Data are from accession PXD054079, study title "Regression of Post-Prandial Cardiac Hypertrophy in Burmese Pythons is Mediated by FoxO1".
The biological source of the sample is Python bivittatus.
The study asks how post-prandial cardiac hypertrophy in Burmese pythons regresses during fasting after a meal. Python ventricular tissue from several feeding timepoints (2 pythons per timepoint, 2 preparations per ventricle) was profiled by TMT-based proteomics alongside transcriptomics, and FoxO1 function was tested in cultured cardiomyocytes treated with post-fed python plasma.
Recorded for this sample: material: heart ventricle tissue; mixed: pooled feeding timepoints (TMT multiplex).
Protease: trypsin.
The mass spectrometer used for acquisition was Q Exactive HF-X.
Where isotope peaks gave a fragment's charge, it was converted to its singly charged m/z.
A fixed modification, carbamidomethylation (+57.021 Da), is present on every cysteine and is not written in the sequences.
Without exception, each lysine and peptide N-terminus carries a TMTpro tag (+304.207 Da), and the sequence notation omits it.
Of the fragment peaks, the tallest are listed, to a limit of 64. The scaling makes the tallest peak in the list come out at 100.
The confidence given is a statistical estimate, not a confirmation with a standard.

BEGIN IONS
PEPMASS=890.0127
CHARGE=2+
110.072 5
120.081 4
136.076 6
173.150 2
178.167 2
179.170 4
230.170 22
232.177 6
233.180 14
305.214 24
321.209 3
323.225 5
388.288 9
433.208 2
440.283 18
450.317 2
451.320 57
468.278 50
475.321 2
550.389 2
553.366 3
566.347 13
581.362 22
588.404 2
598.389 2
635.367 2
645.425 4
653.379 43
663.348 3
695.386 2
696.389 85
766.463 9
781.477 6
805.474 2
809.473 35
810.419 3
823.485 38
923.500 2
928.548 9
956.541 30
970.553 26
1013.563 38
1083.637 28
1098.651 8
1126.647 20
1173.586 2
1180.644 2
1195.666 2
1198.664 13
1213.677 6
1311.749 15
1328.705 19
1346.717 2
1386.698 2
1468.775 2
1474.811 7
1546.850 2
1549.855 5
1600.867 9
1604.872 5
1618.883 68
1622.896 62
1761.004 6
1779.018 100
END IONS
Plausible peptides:
- YLDLFGISDK, almost certain, 99%
PTMs: only the fixed ones; Elemental formula: C71[13C]14H133N13[15N]4O23; Share of listed intensity explained: 73%; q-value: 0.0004; Observed mass: 1778.011 Da; Stretches of unproven order: none
Marked peaks: y1 at 451.32 | y2 at 566.35 | y3 at 653.38 | y4 at 766.46 | y5 at 823.49 | y6 at 970.55 | y7 at 1083.64 | y8 at 1198.66 | y9 at 1311.75 | b1 at 468.28 | b2 at 581.36 | b3 at 696.39 | b4 at 809.47 | b5 at 956.54 | b6 at 1013.56 | b7 at 1126.65 | b8 at 1213.68 | b9 at 1328.71 | y3-H2O at 635.37 | y5-H2O at 805.47 | y8-H2O at 1180.64 | b8-H2O at 1195.67 | a1 at 440.28 | a2 at 553.37 | a4 at 781.48 | a5 at 928.55 | a7 at 1098.65 | prec at 1779.02 | int DLFG at 433.21 | imm. F at 120.08 | imm. Y at 136.08 | whole tag at 305.21